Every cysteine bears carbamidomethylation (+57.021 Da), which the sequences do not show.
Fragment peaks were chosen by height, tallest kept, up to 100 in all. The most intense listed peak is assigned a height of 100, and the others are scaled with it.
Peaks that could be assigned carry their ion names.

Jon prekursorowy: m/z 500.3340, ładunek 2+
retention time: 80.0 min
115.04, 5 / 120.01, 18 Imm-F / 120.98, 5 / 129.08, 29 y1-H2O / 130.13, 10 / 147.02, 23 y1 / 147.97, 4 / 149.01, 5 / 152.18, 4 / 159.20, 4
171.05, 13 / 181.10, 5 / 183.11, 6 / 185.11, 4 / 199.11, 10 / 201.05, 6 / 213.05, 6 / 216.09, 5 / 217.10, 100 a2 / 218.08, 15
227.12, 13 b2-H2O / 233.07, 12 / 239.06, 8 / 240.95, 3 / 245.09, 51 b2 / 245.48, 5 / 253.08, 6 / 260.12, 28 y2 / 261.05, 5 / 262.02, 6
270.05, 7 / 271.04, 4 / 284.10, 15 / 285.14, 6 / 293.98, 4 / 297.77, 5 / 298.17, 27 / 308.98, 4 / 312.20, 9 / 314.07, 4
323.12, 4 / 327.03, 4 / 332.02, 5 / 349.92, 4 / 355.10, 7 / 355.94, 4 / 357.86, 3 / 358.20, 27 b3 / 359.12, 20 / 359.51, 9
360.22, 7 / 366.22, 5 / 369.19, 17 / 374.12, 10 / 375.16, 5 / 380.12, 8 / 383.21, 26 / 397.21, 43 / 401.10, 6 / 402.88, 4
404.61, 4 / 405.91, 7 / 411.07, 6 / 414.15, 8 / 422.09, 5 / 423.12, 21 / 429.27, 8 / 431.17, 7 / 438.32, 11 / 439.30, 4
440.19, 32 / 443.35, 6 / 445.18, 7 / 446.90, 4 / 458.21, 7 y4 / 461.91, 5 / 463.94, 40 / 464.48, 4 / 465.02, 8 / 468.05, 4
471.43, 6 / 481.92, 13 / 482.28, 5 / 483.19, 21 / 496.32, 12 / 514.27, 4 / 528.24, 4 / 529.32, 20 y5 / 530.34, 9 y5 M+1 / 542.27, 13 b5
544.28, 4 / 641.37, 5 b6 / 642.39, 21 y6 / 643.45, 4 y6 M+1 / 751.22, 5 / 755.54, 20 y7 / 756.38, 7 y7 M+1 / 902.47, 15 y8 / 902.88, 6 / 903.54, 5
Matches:
1) PFLIAVVLK (confident)
Bond coverage: 8 of 8
Precursor neutral mass: 998.653 Da
Order taken from the database: none

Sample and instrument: The proteins had been digested by trypsin. Fragmentation mode: HCD. Fragments were measured at unit resolution, so match them within 0.5 m/z.